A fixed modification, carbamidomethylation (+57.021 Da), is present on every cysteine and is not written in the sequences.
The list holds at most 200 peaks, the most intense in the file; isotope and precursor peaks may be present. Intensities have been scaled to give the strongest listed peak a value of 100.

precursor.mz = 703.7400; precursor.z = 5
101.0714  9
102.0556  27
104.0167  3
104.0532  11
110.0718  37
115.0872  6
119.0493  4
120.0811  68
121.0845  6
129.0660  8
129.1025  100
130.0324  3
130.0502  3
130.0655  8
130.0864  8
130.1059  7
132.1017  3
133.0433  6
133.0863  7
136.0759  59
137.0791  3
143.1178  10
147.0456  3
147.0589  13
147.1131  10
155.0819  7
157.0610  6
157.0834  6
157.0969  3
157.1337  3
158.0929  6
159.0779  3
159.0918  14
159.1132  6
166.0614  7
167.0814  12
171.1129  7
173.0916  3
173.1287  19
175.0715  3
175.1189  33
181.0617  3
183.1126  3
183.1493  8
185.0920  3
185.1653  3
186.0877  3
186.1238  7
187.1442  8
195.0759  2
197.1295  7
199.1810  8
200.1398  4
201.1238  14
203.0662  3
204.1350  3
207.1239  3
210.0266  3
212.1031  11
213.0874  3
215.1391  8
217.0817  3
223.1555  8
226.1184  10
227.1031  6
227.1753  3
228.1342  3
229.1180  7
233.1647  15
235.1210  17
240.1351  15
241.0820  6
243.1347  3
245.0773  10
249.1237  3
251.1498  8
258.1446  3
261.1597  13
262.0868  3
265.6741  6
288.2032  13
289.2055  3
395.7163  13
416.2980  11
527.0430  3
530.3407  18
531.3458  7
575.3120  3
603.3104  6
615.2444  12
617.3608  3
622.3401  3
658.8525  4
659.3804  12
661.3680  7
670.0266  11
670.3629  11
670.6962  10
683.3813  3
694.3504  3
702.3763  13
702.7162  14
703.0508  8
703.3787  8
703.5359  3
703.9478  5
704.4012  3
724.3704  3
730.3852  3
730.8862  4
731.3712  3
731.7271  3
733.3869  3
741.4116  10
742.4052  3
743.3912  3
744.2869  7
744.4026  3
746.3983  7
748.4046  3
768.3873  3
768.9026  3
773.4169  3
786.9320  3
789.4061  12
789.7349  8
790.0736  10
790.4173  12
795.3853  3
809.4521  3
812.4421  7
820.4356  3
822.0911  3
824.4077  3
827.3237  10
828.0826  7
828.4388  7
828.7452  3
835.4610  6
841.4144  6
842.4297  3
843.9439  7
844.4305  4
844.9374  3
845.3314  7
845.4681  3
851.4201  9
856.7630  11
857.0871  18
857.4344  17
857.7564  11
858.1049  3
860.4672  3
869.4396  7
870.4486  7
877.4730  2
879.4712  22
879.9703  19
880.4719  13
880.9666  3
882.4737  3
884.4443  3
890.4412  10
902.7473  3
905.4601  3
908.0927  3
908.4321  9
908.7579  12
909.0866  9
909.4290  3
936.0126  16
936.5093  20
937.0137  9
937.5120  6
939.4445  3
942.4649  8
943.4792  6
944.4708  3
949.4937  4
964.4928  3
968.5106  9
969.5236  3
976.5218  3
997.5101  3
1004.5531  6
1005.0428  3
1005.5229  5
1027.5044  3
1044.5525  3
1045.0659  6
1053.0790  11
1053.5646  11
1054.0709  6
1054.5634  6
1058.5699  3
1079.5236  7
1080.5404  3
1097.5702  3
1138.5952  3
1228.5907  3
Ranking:
* QMEKDETVSDCSPHIANIGRLVEDMENKIR | 0.90
Modified residues: only the fixed ones; Bond coverage: 12 of 29; Source protein: F-actin-capping protein subunit beta (CAPZB, P47756); Protein positions: 196-225
Peak annotations: 101.0714 (a1) | 102.0556 (Imm-E) | 104.0532 (Imm-M) | 110.0718 (Imm-H) | 133.0433 (Imm-C(cam)) | 158.0929 (y1-NH3) | 175.1189 (y1) | 200.1398 (y3-NH3²⁺) | 265.6741 (y4²⁺) | 288.2032 (y2) | 289.2055 (y2 13C) | 395.7163 (y6²⁺) | 416.2980 (y3) | 530.3407 (y4) | 531.3458 (y4 13C) | 615.2444 (b5-NH3) | 659.3804 (y5) | 670.0266 (y17³⁺) | 670.3629 (y17³⁺ 13C) | 670.6962 (y17³⁺ 13C2) | 730.3852 (y12²⁺) | 730.8862 (y12²⁺ 13C) | 744.2869 (b6-NH3) | 786.9320 (y13²⁺) | 843.9439 (y14²⁺) | 845.3314 (b7-NH3) | 879.4712 (y15²⁺) | 879.9703 (y15²⁺ 13C) | 880.4719 (y15²⁺ 13C2) | 880.9666 (y15²⁺ 13C3) | 936.0126 (y16²⁺) | 936.5093 (y16²⁺ 13C) | 937.0137 (y16²⁺ 13C2) | 937.5120 (y16²⁺ 13C3) | 1044.5525 (y18-NH3²⁺)

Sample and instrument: The sample originates from Homo sapiens. Conditions of this sample: material: peripheral blood mononuclear cells; treatment: inflammatory stimulation; extract: nuclear proteins; method: Q Exactive LC-MS/MS. The proteins underwent trypsin digestion. Fragmentation type: HCD.